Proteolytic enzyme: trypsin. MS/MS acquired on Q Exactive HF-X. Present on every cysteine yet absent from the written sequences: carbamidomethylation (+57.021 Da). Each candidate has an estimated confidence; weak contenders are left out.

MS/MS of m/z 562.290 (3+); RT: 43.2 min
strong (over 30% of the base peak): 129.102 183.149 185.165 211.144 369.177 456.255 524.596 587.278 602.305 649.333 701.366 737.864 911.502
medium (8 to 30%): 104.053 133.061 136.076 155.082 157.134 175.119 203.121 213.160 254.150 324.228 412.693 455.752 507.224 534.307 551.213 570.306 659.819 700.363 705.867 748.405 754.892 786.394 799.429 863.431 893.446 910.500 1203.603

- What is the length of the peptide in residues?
  Peptide length = 15 residues.

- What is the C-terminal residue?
  R = arginine.

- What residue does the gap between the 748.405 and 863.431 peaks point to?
  Gap of 115.026 observed, consistent with residue mass 115.027 for aspartate (D).

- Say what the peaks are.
  y_1 +R = 175.119, y_4 +IM(+15.99)V = 534.307, y_5 +D = 649.333, y_6 +V = 748.405, y_7 +D = 863.431, y_10 +PDK = 1203.603, y_10++ = 602.305, y_11++ +D = 659.819, y_13++ +GV = 737.864, y_14++ +P = 786.394, y_14+++ = 524.596, b_2 +LP = 211.144, y_7-CH4SO = 799.429, y_10-CH4SO++ = 570.306, y_13-CH4SO++ = 705.867, a_2 = 183.149, int(PGV) = 254.150, int(PGVD) = 369.177, immonium M = 104.053

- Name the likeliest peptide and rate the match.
  1. LPGVDPDKDVDIM(+15.99)VR - 99%